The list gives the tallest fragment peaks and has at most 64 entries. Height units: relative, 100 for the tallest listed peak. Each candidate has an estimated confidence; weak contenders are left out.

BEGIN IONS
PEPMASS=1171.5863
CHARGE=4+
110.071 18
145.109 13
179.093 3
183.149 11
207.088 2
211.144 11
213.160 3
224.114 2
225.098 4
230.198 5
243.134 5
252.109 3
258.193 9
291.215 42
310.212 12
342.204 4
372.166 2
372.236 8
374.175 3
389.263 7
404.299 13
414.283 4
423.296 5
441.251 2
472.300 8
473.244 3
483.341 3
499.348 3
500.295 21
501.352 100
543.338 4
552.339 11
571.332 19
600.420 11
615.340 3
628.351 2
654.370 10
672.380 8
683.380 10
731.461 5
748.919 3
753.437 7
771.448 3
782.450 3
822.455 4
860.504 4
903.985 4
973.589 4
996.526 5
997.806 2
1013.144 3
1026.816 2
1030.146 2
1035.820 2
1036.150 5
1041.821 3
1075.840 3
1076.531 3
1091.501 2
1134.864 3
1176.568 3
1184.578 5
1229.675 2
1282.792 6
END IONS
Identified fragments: y1 +K(itraq4) 291.215; y2 +L 404.299; y3 +P 501.352; y4 +V 600.420; y5 +M 731.461; y6 +E 860.504; y7 +L 973.589; y10 +PIV 1282.792; b1 +(itraq4)-L 258.193; b2 +N 372.236; b3 +Q 500.295; b4 +A 571.332; b5 +T 672.380; b6 +V 771.448; b10 1229.675; b10++ 615.340; b13++ +PGL 748.919; b14++ +F 822.455; b15++ +Y 903.985; b17++ +GQ 996.526; b18++ +C(cam) 1076.531; b20++ +SE 1184.578; b27+++ 1041.821; y3-H2O 483.341; b5-H2O 654.370; b6-H2O 753.437; a1 230.198; a3 472.300; a4 543.338; internal-PI-CO 183.149; internal-HS-H2O 207.088; internal-PI 211.144; internal-IV 213.160; internal-NH-CO 224.114; internal-HS 225.098; internal-EI 243.134; internal-NH 252.109; internal-PIV 310.212; internal-VLE 342.204; internal-HSF 372.166; internal-LEM 374.175; internal-PIVL 423.296; internal-MPIV 441.251; internal-VLEM 473.244; internal-PIVLE 552.339; internal-PIVLEM 683.380; imm(H) 110.071; intact tag 145.109
Peptide matches: {"(itraq4)-LNQATVTSNRPGLFYGQC(cam)SEIC(cam)GSNHSFMPIVLEMVPLK(itraq4)": "99%"}
Mods: an iTRAQ 4-plex tag on the N-terminus, carbamidomethylation on C18, carbamidomethylation on C22 and an iTRAQ 4-plex tag on K39
Monoisotopic mass: 4682.3361 Da
Precursor error: -4.3 ppm
Measured neutral mass: 4682.316 Da
Residues whose order the peaks leave open: T7-R10, P11-L13, G16-Q17, S19-E20, I21-S27, F28-M29, P30-V32

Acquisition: Species of origin: Mus musculus. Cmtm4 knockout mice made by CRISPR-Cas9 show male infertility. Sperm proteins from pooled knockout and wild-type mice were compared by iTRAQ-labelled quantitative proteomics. Experimental condition: material: sperm; itraq mix: Cmtm4 knockout and wild type. The protein sample was treated with trypsin for digestion. MS instrument: Q Exactive.